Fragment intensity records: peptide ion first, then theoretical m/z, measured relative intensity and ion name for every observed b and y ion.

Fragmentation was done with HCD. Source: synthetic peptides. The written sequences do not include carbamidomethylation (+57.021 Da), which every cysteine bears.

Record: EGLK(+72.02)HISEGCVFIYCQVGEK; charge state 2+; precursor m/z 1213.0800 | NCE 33
147.11, int 38 y1
333.18, int 83 y3
432.25, int 54 y4
500.27, int 28 b4
637.33, int 100 b5
750.41, int 69 b6

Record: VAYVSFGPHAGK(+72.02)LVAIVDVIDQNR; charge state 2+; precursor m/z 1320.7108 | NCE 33
171.11, int 9 b2
175.12, int 37 y1
334.18, int 37 b3
417.22, int 100 y3
532.25, int 21 y4
744.40, int 81 y6
859.43, int 20 y7
958.48, int 50 b9
958.50, int 50 y8
959.03, int 20 y17++
987.54, int 14 y18++
1029.52, int 19 b10
1071.58, int 28 y9
1104.59, int 14 y20++
1142.62, int 46 y10
1154.13, int 10 y21++
1235.66, int 11 y22++
1241.68, int 40 y11
1286.65, int 19 b12
1354.77, int 43 y12
1399.74, int 18 b13
1498.81, int 18 b14
1554.89, int 19 y13
1611.91, int 73 y14
1682.93, int 51 b16
1682.94, int 51 y15

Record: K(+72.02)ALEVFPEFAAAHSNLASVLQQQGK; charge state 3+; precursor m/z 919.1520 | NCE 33
147.11, int 9 y1
204.13, int 14 y2
272.16, int 74 b2
332.19, int 17 y3
385.24, int 100 b3
429.24, int 5 b7++
460.25, int 16 y4
514.29, int 33 b4
588.31, int 17 y5
613.36, int 9 b5
673.85, int 5 b12++
701.39, int 26 y6
705.38, int 9 y13++
776.42, int 4 y15++
800.46, int 5 y7
885.47, int 5 y17++
887.49, int 22 y8
958.53, int 25 y9
998.52, int 64 y19++
1071.62, int 6 y10
1072.05, int 36 y20++
1121.58, int 13 y21++
1185.66, int 10 y11
1186.11, int 6 y22++
1242.65, int 11 y23++
1272.69, int 30 y12
1346.70, int 18 b12
1409.75, int 34 y13
1480.79, int 16 y14
1551.82, int 13 y15
1622.86, int 7 y16
1996.02, int 6 y19

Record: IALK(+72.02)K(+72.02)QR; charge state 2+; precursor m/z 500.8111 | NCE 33
175.12, int 16 y1
185.13, int 41 b2
298.21, int 3 b3
303.18, int 15 y2
352.21, int 10 y4++
408.75, int 26 y5++
444.27, int 6 y6++
498.33, int 1 b4
503.29, int 52 y3
703.41, int 72 y4
816.49, int 100 y5
826.50, int 1 b6
887.53, int 71 y6

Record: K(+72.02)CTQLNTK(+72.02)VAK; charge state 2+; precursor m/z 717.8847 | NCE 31
147.11, int 21 y1
218.15, int 100 y2
317.22, int 16 y3
459.72, int 3 b7++
517.33, int 15 y4
617.83, int 2 y10++
618.38, int 7 y5
732.43, int 25 y6
845.51, int 35 y7
973.57, int 7 y8
1074.62, int 60 y9
1217.62, int 1 b9